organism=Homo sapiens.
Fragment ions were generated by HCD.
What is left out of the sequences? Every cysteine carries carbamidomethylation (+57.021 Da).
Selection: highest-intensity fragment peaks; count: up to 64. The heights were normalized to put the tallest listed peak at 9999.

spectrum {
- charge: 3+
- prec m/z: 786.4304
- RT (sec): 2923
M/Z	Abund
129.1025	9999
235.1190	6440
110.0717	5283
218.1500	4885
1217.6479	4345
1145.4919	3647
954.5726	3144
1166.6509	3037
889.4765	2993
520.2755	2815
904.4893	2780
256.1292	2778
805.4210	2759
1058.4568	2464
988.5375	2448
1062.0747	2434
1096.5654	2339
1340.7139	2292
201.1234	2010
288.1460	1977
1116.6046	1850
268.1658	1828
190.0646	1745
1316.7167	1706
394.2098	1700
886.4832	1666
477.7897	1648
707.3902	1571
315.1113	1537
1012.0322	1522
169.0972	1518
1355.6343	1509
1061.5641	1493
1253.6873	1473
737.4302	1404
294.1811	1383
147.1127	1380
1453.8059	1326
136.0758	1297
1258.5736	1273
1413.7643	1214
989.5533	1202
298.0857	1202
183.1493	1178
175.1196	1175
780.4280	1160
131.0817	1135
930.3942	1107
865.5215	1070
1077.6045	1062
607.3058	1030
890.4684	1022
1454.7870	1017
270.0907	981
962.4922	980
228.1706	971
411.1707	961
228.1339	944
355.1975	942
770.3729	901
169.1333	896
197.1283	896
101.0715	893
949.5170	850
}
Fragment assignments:
- 110.0717: Imm-H
- 201.1234: y2-NH3
- 218.1500: y2
- 235.1190: b2
- 268.1658: PAV internal
- 288.1460: b3-H2O
- 394.2098: b8-H2O^2
- 477.7897: y9^2
- 780.4280: precursor-H2O^3
- 805.4210: b8
- 886.4832: b9-H2O
- 904.4893: b9
- 954.5726: y9
- 962.4922: b19-H2O^2
- 1012.0322: b20-H2O^2
- 1061.5641: b21-H2O^2
- 1062.0747: b21-H2O^2+i
- 1166.6509: y11
- 1253.6873: y12
- 1340.7139: y13
- 1453.8059: y14
Peptide: HPAVVETAVISSPDPVRGEVVKA 0.90
Mods: none
Bonds covered: 8 of 22
Observed mass: 2356.269 Da
Residues the ladder does not order: H1-P2, A3-A8, P13-D14, P15-V21, K22-A23